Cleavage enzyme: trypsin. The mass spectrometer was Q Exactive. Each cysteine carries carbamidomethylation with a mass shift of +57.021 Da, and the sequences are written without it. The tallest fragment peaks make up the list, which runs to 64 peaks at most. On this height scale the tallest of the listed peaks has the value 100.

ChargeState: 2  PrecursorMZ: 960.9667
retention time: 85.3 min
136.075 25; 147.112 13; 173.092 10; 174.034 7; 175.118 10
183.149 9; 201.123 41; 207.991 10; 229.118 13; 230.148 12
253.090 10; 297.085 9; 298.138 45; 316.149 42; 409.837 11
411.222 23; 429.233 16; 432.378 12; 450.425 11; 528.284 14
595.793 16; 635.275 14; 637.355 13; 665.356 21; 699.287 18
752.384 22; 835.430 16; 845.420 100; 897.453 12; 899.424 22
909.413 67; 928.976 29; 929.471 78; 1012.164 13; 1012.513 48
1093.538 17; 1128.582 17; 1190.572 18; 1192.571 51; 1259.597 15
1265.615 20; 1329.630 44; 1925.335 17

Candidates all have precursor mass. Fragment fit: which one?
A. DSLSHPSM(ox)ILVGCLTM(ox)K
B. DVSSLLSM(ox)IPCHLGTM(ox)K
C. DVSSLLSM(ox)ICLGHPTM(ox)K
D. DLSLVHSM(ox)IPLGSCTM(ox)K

Candidate D, DLSLVHSM(ox)IPLGSCTM(ox)K. For the b and y ions, the match counts are 2 for A, 1 for B, 1 for C and 10 for D.

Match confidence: 99%
Assigned peaks: y1 +K 147.112, y6 699.287, y8 +PL 909.413, b2 +DL 229.118, b3 +S 316.149, b4 +L 429.233, b6 +VH 665.356, b7 +S 752.384, b8 +M(ox) 899.424, b9 +I 1012.513, y2-64 230.148, y6-64 635.275, y8-64 845.420, y11-64 1192.571, y12-64 1329.630, b3-18 298.138, b4-18 411.222, b8-64 835.430, a2 201.123